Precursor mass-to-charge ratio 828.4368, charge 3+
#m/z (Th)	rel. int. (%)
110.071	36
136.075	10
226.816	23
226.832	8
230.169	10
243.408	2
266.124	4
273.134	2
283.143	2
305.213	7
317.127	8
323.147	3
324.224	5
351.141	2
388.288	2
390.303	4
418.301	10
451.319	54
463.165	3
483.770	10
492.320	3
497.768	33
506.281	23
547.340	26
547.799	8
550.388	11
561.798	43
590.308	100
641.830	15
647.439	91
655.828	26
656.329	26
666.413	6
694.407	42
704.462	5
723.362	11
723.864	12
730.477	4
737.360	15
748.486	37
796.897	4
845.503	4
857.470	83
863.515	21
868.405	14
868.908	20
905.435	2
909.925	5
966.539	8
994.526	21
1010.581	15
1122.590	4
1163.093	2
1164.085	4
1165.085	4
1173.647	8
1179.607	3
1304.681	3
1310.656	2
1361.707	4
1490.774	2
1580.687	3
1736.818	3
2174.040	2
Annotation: 451.319 is y1; 550.388 is y2; 647.439 is y3; 324.224 is y3++; 748.486 is y4; 863.515 is y5; 1010.581 is y6; 1173.647 is y7; 1304.681 is y8; 1361.707 is y9; 418.301 is b1; 547.340 is b2; 694.407 is b3; 857.470 is b4; 994.526 is b5; 497.768 is b5++; 1122.590 is b6; 561.798 is b6++; 1179.607 is b7; 590.308 is b7++; 1310.656 is b8; 655.828 is b8++; 737.360 is b9++; 868.405 is b11++; 730.477 is y4-H2O; 845.503 is y5-H2O; 909.925 is b12-H2O++; 390.303 is a1; 666.413 is a3; 966.539 is a5; 266.124 is internal HQ; 317.127 is internal QGM; 323.147 is internal HQG; 110.071 is immonium H; 136.075 is immonium Y; 305.213 is whole tag; 656.329 is b8++ 13C; 868.908 is b11++ 13C
Possible peptides:
1. [TMTpro]-LEFYHQGMYFDTPVK[TMTpro]: firm
Modified residues: a TMTpro tag on the N-terminus and a TMTpro tag on K15
Formula: C105[13C]14H173N21[15N]4O30S
Error: +1.4 ppm
Cleavages seen: 14 of 14
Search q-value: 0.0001
Precursor neutral mass: 2482.289 Da

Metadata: Digest: trypsin. Instrument | Orbitrap Fusion Lumos.